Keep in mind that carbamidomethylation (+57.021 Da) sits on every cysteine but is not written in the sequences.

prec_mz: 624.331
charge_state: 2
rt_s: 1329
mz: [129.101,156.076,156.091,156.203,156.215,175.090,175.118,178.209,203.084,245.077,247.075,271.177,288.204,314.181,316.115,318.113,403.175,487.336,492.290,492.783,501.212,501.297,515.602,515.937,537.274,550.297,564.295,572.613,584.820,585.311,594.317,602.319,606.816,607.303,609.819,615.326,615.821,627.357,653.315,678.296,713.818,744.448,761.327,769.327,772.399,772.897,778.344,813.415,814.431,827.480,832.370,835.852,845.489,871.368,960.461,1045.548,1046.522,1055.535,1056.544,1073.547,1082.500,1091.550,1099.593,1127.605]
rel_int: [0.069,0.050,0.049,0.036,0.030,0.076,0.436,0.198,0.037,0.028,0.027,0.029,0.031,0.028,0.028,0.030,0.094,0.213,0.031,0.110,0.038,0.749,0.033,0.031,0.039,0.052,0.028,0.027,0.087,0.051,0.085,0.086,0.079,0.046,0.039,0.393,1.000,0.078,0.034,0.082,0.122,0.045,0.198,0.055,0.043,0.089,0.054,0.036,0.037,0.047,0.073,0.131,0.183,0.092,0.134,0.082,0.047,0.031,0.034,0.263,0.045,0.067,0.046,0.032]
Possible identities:
* MDRTQEAKIR (0.99)
Modifications: none | Molecular formula: C50H90N18O17S | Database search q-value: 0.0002 | Order not shown by the fragments: M1-D2, Q5-E6
Peaks accounted for:
175.118 y1
247.075 b2
271.177 y2-NH3
288.204 y2
403.175 b3
487.336 y4
492.290 y8-H2O^2
492.783 y8-NH3^2
501.297 y8^2
537.274 b9^2
550.297 y9-NH3^2
615.326 prec-H2O^2
615.821 prec-NH3^2
744.448 y6
761.327 b6
827.480 y7-H2O
832.370 b7
845.489 y7
960.461 b8
1045.548 a9
1055.535 b9-H2O
1056.544 b9-H2O M+1
1073.547 b9
1099.593 y9-NH3

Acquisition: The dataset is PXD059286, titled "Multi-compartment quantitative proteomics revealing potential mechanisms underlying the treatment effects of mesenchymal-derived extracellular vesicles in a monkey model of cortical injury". Sample source (organism): Macaca mulatta. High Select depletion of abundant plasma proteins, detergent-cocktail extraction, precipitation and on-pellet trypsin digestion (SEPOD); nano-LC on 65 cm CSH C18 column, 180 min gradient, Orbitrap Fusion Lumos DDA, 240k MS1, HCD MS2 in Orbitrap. Recorded for this sample: material: depleted plasma; health: cortical injury of primary motor cortex; time: 14 days after injury (before second infusion). The peptides come from proteins digested with trypsin. MS2 spectra: HCD, acquired on Orbitrap Fusion Lumos.